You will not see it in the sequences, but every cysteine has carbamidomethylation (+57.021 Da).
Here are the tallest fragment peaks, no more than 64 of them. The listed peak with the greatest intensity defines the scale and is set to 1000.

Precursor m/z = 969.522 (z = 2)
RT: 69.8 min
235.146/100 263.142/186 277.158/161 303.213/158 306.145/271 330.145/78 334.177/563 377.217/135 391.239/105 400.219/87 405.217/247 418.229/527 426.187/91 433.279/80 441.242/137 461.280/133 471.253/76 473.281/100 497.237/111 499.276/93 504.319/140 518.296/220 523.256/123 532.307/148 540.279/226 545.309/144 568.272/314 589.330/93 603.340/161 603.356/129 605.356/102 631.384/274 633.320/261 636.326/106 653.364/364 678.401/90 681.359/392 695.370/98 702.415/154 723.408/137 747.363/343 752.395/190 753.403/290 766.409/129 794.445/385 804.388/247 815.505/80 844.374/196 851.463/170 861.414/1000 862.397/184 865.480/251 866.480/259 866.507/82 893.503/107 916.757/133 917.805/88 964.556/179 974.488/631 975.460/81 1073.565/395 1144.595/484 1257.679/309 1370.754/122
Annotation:
- y4+, 418.229
- y6+ +TN, 633.320
- y7+ +N, 747.363
- y8+ +G, 804.388
- y9+ +G, 861.414
- y10+ +L, 974.488
- y11+ +V, 1073.565
- y12+ +A, 1144.595
- y13+ +L, 1257.679
- y14+ +L, 1370.754
- b2+ +YV, 263.142
- b3+ +A, 334.177
- b4+ +A, 405.217
- b5+ +Y, 568.272
- b6+ +L, 681.359
- b7+ +L, 794.445
- b8+ +A, 865.480
- b9+ +V, 964.556
- y4-H2O+, 400.219
- y9-NH3+, 844.374
- a2+, 235.146
- a4+, 377.217
- a5+, 540.279
- a6+, 653.364
- int(AAY), 306.145
- b8+ isotope, 866.480
Best candidate: YVAAYLLAVLGGNTNP(ox)SAK
Confidence: 70%
Alternative assignments: anything else 30%

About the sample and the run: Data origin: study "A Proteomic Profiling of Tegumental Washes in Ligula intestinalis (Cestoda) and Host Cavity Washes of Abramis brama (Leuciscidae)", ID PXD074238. Recorded for this sample: extract: PBS wash with protease inhibitors. The digest was prepared with trypsin. Instrument: timsTOF Pro.